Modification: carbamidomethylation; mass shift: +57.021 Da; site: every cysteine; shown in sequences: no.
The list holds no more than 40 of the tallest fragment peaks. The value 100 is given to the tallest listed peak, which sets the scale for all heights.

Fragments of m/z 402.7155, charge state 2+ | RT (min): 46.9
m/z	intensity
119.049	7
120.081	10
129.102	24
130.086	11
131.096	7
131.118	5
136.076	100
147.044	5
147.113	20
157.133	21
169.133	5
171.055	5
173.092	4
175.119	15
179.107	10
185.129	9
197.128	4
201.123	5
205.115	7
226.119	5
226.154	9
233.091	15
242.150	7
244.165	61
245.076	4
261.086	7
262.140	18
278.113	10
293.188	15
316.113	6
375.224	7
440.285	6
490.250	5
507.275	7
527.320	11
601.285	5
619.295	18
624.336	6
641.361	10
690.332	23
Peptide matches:
* YNSPVPK (secure)
Modified residues: none | Molecular formula: C37H57N9O11 | Matched intensity: 54% | Backbone bonds with an ion: 5 of 6 | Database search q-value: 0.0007 | Organism: Physcomitrium patens | Measured neutral mass: 803.416 Da
What each peak is: 129.102 y1-H2O | 130.086 y1-NH3 | 136.076 imm. Y | 147.113 y1 | 169.133 PV-CO internal | 197.128 PV internal | 226.154 y2-H2O | 244.165 y2 | 261.086 b2-NH3 | 278.113 b2 | 440.285 y4 | 527.320 y5 | 624.336 y6-NH3 | 641.361 y6

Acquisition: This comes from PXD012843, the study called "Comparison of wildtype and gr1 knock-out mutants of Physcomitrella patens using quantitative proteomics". The sample originates from Physcomitrium patens. Sample details: material: protonema; treatment: high light; time: 1 h; mixed genotypes: wild type background (plastid roGFP2 sensor line) and gr1 knockout. The enzyme used for digestion was trypsin. The peptide ions were fragmented by HCD; the mass spectrometer was Q Exactive.